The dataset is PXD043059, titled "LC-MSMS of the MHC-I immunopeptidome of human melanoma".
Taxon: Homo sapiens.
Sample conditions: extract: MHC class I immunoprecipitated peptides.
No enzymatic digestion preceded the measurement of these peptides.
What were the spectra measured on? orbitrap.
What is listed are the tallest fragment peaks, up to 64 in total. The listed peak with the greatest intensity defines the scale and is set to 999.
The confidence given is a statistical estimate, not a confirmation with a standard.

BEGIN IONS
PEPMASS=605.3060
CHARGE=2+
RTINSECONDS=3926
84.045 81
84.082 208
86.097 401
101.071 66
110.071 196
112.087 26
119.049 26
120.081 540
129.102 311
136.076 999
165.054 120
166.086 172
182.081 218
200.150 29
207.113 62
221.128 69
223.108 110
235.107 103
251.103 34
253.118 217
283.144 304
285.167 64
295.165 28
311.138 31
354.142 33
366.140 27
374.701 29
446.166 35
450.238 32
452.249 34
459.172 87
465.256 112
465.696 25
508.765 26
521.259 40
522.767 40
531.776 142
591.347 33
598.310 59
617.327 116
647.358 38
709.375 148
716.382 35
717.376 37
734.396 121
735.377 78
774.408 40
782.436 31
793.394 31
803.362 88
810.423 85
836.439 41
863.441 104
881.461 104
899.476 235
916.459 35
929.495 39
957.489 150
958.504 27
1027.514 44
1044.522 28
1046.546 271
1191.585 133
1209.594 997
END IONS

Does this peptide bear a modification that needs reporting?
No, there is none to report.

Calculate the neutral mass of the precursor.
From (m/z − 1.00728) × 2 we get 1208.597 Da.

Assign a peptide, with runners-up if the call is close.
YFNRKTFSF
Probability correct: 99%

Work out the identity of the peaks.
- Imm-K-17, 84.08
- Imm-R-17, 112.09
- Imm-F, 120.08
- Imm-Y, 136.08
- y1, 166.09
- y2-18, 235.11
- y2, 253.12
- a2, 283.14
- b2, 311.14
- y7(2+), 450.24
- b8(2+), 522.77
- b5, 709.38
- b6-17, 793.39
- b6, 810.42
- y7-18, 881.46
- y7, 899.48
- a7, 929.50
- b7, 957.49
- b8, 1044.52
- y8, 1046.55
- parent, 1209.59

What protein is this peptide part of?
Glucose-6-phosphate exchanger SLC37A4 (SLC37A4, O43826), residues 25 to 33.

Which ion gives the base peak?
Peak m/z 136.076 -> Imm-Y: the immonium ion of tyrosine.

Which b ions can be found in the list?
b2, b5, b6, b7 and b8.

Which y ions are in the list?
y1, y2, y7 and y8.